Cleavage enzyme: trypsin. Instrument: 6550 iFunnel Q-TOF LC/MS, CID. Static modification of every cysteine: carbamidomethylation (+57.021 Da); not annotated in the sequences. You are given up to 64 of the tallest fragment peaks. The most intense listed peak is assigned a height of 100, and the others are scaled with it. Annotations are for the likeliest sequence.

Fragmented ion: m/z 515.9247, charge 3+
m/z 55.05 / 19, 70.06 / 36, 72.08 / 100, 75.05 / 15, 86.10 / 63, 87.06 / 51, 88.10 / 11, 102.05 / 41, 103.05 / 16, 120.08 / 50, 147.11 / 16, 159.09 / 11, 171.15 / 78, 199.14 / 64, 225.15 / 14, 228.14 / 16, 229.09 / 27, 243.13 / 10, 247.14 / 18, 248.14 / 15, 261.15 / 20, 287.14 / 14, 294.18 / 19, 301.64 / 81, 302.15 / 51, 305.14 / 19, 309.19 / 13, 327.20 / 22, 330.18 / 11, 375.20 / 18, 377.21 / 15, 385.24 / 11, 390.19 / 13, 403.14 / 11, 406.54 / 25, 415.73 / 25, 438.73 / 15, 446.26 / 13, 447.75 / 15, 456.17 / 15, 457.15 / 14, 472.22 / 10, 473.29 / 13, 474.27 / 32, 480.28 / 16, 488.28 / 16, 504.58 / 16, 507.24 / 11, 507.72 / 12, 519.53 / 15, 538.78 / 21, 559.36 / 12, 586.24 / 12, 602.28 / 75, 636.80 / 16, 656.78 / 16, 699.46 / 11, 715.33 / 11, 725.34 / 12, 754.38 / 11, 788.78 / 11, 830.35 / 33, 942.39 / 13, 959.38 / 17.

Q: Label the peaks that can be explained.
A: y1 (147.11), y2 (261.15), y5 (602.28), y5²⁺ (301.64), y8 (830.35), b2 (199.14), b4 (327.20), b5 (474.27), y9-NH3 (942.39), y12-H2O²⁺ (636.80), y14-NH3²⁺ (715.33), b4-H2O (309.19), a2 (171.15), int(GGN) (229.09), int(LE) (243.13), int(VGAF) (375.20), imm P (70.06), imm V (72.08), imm L/I (86.10), imm N (87.06), imm F (120.08)

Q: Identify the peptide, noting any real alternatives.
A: VVGAFLEGGNPDENK
Chance of being right: 99%

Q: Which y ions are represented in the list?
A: y1, y2, y5 and y8.

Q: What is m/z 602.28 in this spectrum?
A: m/z: 602.28 | Ion: y5 | Description: the last 5 residues (PDENK), charge 1+